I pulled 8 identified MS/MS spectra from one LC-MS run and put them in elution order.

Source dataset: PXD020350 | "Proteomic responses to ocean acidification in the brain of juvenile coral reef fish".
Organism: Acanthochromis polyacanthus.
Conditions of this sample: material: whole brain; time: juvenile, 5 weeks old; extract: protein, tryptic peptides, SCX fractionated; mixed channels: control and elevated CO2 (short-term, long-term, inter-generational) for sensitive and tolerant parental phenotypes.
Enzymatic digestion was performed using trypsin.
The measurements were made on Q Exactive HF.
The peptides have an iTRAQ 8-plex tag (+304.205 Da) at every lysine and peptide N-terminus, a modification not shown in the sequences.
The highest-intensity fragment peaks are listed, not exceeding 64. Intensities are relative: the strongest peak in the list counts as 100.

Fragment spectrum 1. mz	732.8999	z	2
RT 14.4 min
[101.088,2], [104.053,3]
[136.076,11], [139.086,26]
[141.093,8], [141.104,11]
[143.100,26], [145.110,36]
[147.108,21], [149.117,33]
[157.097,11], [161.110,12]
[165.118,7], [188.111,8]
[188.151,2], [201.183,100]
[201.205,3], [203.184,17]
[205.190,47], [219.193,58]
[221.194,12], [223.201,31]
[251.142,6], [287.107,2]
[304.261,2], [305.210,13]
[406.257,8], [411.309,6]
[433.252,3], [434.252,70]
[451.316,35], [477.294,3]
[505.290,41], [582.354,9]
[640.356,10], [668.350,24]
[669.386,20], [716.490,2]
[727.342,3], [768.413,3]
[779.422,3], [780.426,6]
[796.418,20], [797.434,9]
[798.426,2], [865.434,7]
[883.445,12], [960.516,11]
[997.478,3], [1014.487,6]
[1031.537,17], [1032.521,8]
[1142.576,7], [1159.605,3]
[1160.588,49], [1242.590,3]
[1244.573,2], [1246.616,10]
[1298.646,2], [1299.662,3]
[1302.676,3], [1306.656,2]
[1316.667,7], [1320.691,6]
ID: EAYQSMK
Conf.: 99%
Peak assignments: M immonium at 104.053, Y immonium at 136.076, intact tag at 305.210, a1 at 406.257, b1 at 434.252, y1 at 451.316, a2 at 477.294, b2 at 505.290, y2 at 582.354, a3 at 640.356, b3 at 668.350, y3 at 669.386, a4 at 768.413, y4-18 at 779.422, y4-17 at 780.426, b4 at 796.418, y4 at 797.434, b5-18 at 865.434, b5 at 883.445, y5 at 960.516, b6 at 1014.487, y6 at 1031.537

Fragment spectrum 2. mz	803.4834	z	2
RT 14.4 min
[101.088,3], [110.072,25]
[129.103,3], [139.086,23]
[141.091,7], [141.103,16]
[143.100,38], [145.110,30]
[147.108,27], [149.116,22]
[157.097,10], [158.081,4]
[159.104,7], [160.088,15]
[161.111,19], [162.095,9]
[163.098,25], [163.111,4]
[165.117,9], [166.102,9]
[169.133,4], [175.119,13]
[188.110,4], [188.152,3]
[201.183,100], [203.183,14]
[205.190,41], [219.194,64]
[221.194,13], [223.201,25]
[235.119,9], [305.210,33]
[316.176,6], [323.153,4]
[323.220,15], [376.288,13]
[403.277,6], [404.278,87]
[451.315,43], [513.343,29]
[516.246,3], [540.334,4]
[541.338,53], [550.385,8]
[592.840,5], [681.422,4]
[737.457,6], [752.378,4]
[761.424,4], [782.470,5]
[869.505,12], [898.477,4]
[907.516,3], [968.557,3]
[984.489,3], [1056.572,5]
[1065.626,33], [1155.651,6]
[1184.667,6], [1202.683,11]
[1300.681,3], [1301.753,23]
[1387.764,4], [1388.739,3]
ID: VHPVSTMVK
Conf.: 99%
Peak assignments: H immonium at 110.072, intact tag at 305.210, a1 at 376.288, b1 at 404.278, y1 at 451.315, a2 at 513.343, int PVSTM at 516.246, b2 at 541.338, y2 at 550.385, y8-18^2 at 592.840, y3 at 681.422, b4 at 737.457, y4 at 782.470, y5 at 869.505, b6-18 at 907.516, y6 at 968.557, b7 at 1056.572, y7 at 1065.626, b8 at 1155.651, y8-18 at 1184.667, y8 at 1202.683

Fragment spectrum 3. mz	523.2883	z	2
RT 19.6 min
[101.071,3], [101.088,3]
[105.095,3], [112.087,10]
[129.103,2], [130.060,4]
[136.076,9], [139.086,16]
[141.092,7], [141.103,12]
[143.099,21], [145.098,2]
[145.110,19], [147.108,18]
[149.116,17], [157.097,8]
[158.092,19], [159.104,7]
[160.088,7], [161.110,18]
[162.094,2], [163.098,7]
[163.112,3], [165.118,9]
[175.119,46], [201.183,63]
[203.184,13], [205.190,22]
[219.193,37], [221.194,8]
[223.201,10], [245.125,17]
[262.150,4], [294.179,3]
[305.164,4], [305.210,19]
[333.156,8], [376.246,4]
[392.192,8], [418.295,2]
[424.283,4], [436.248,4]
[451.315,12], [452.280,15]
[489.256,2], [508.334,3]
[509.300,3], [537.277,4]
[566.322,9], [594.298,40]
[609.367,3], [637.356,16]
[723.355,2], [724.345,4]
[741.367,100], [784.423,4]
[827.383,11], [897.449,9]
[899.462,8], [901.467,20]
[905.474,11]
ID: FGGAFSR
Conf.: 99%
Peak assignments: R-17 immonium at 112.087, y1-17 at 158.092, y1 at 175.119, y2-17 at 245.125, y2 at 262.150, intact tag at 305.210, int GGAF at 333.156, y3-17 at 392.192, a1 at 424.283, b1 at 452.280, b2 at 509.300, y5 at 537.277, b3 at 566.322, y6 at 594.298, a4 at 609.367, b4 at 637.356, b5 at 784.423

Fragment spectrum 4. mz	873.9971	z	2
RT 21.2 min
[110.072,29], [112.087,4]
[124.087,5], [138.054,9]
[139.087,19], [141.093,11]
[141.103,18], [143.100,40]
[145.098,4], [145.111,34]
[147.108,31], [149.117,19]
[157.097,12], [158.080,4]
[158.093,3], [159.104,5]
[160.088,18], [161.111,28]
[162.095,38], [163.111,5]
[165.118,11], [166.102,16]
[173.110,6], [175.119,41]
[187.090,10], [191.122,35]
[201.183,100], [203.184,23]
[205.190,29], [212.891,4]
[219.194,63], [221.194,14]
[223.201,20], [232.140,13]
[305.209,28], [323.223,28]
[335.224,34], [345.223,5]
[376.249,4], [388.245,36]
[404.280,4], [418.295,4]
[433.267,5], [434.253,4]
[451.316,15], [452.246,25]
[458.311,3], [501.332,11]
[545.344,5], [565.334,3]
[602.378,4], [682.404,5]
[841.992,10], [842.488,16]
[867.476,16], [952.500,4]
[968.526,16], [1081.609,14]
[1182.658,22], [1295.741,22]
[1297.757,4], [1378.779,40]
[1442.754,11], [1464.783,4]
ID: M(+15.99)LTLTGQHSIIGR
Conf.: 99%
Peak assignments: H immonium at 110.072, R-17 immonium at 112.087, y1-17 at 158.093, y1 at 175.119, y2 at 232.140, y3 at 345.223, b1 at 452.246, y4 at 458.311, b2-64 at 501.332, y5 at 545.344, b2 at 565.334, b3-64 at 602.378, y6 at 682.404, precursor-64^2 at 841.992, precursor-64^2+i at 842.488, y8 at 867.476, y9 at 968.526, y10 at 1081.609, y11 at 1182.658, y12 at 1295.741

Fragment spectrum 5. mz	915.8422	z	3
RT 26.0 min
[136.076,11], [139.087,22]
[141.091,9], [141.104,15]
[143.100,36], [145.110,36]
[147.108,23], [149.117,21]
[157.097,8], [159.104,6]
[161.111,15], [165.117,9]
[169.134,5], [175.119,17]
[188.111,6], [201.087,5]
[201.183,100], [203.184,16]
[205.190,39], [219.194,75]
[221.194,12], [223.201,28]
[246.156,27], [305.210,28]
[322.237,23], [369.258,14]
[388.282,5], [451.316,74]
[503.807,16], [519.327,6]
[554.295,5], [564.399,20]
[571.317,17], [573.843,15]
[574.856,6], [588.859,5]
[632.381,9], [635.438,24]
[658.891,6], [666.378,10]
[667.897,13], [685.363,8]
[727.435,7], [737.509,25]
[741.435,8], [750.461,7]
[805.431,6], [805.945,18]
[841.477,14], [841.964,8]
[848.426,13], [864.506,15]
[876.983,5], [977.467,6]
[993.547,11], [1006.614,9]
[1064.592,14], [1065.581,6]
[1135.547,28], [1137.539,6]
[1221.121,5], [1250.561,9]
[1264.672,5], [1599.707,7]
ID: KGPDGLSAFEAAENDAIK
Conf.: 99%
Peak assignments: intact tag at 305.210, b1^2 at 369.258, y1 at 451.316, b4^2 at 503.807, y2 at 564.399, b6^2 at 588.859, b7^2 at 632.381, y3 at 635.438, b8-18^2 at 658.891, b8^2 at 667.897, b1 at 737.509, b9^2 at 741.435, y4 at 750.461, b10^2 at 805.945, b11^2 at 841.477, y13^2 at 841.964, y5 at 864.506, b12^2 at 876.983, y6 at 993.547, b4 at 1006.614, y7 at 1064.592, y9 at 1264.672
Likely also present: KFFDANYDGTEYNPVEAR, 3+, precursor 915.46. Ions: y1 at 175.119, y2 at 246.156, y5 at 571.317, y6 at 685.363, y7 at 848.426, y8 at 977.467, y11 at 1250.561

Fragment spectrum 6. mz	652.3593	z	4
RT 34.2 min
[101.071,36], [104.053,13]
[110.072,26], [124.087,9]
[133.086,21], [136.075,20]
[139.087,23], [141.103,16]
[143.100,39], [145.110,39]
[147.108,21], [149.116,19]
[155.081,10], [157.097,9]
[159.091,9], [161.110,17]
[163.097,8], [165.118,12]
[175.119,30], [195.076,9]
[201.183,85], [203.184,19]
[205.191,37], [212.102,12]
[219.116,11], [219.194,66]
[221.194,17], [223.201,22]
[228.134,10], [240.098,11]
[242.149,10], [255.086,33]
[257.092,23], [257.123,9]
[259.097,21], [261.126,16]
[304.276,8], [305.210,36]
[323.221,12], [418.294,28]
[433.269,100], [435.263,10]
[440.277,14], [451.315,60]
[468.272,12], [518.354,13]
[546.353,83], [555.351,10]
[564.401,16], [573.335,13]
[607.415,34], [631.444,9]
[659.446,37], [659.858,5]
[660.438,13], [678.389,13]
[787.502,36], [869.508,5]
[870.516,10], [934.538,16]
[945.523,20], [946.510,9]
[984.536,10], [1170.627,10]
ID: QLLQM(+15.99)VQQFSVDFDKR
Conf.: 99%
Peak assignments: Q immonium at 101.071, M immonium at 104.053, y1 at 175.119, intact tag at 305.210, b1 at 433.269, y4^2 at 435.263, a2 at 518.354, b2 at 546.353, y2 at 607.415, a3 at 631.444, b3 at 659.446, b4 at 787.502, y4 at 869.508, b5 at 934.538, y5 at 984.536, y7 at 1170.627

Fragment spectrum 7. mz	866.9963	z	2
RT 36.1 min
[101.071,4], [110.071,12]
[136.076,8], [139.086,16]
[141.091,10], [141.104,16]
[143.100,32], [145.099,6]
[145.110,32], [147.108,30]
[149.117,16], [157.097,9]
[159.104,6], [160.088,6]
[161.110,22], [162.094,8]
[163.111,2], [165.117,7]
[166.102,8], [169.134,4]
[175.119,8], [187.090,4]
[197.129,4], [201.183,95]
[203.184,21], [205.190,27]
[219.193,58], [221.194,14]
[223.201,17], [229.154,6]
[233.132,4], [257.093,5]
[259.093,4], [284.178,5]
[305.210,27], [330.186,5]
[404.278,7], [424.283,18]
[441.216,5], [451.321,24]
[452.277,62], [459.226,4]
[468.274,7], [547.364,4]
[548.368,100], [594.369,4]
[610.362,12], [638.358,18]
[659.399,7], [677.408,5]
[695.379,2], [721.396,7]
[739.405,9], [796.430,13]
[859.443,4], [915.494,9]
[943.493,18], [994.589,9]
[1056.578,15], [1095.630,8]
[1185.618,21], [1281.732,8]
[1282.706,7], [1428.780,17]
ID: FWTGFLEPK
Conf.: 99%
Peak assignments: intact tag at 305.210, a1 at 424.283, y1 at 451.321, b1 at 452.277, y2 at 548.368, a2 at 610.362, b2 at 638.358, y3-18 at 659.399, y3 at 677.408, b3-18 at 721.396, b3 at 739.405, b4 at 796.430, a5 at 915.494, b5 at 943.493, y6 at 994.589, b6 at 1056.578, y7 at 1095.630, b7 at 1185.618

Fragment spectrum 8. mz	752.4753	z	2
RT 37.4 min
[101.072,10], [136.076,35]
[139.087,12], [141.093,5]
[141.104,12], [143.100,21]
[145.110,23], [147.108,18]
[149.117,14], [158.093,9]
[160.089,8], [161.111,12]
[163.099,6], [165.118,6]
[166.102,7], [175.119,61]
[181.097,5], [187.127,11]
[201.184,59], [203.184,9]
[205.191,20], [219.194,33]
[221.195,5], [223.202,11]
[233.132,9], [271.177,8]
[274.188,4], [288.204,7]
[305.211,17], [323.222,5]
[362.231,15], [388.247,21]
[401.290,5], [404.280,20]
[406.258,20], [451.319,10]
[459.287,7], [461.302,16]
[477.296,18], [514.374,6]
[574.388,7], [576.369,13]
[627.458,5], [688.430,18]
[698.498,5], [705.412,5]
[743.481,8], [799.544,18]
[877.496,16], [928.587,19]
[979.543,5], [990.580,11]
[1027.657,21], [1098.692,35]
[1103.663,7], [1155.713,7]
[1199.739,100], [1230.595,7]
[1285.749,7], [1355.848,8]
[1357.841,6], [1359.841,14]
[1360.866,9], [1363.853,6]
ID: TAVETAILLLR
Conf.: 99%
Peak assignments: y1-17 at 158.093, y1 at 175.119, y2-17 at 271.177, y2 at 288.204, intact tag at 305.211, y3 at 401.290, b1 at 406.258, b2-18 at 459.287, b2 at 477.296, y4 at 514.374, b3 at 576.369, y5 at 627.458, y6 at 698.498, b4 at 705.412, y7 at 799.544, b6 at 877.496, y8 at 928.587, b7 at 990.580, y9 at 1027.657, y10 at 1098.692, b8 at 1103.663